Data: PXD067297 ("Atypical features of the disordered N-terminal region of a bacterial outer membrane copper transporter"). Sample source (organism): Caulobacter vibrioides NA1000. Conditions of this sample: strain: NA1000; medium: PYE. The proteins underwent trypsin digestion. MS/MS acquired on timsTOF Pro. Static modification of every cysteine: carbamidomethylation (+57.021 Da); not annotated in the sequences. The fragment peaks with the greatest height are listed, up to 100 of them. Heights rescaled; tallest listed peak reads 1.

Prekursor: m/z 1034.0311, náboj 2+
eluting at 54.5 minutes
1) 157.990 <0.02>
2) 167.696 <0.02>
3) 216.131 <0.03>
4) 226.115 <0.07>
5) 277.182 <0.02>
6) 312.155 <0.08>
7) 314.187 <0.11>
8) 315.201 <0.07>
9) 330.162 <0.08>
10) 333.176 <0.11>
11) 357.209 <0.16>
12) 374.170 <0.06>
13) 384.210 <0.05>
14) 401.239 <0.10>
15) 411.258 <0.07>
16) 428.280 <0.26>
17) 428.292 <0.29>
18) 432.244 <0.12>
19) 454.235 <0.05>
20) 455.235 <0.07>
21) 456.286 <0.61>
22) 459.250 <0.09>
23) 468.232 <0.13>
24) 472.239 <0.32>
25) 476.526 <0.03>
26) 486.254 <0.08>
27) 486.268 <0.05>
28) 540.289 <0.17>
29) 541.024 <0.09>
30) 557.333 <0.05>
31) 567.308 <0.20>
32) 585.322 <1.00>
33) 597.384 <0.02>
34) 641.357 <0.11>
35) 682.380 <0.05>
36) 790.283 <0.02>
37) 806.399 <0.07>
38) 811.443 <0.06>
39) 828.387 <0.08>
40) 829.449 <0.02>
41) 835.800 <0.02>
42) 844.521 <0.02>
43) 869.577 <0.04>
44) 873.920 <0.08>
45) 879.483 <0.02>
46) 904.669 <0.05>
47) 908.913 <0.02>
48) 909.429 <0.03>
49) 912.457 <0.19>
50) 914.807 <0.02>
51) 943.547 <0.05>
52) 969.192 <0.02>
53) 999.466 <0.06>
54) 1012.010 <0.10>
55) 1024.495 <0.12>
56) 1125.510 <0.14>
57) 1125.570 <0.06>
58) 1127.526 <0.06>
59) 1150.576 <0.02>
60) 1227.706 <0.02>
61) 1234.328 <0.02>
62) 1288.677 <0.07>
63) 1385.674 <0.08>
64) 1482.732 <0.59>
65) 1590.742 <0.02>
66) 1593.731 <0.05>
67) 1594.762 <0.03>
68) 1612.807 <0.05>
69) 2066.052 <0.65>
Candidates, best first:
#1 SGVVIEPFLTDQWYVDAK [near certain]
Modifications: none; Molecular formula: C97H143N21O29; Calculated monoisotopic mass: 2066.0361 Da; Precursor mass error: +5.6 ppm; From protein: Valine--tRNA ligase (valS, Q9A8N3); Organism: Caulobacter vibrioides; Neutral mass: 2066.048 Da; Residues the ladder does not order: S1-V3, V4-I5, T10-D11, Q12-Y14, D16-K18
Ions assigned:
* 333.176 = y3
* 432.244 = y4
* 909.429 = y7
* 1125.510 = y9
* 1385.674 = y11
* 1482.732 = y12
* 806.399 = y13++
* 912.457 = y15++
* 456.286 = b5
* 585.322 = b6
* 682.380 = b7
* 829.449 = b8
* 1593.731 = y13-H2O
* 1594.762 = y13-NH3
* 226.115 = b3-H2O
* 567.308 = b6-H2O
* 811.443 = b8-H2O
* 216.131 = a3
* 374.170 = int(EPF)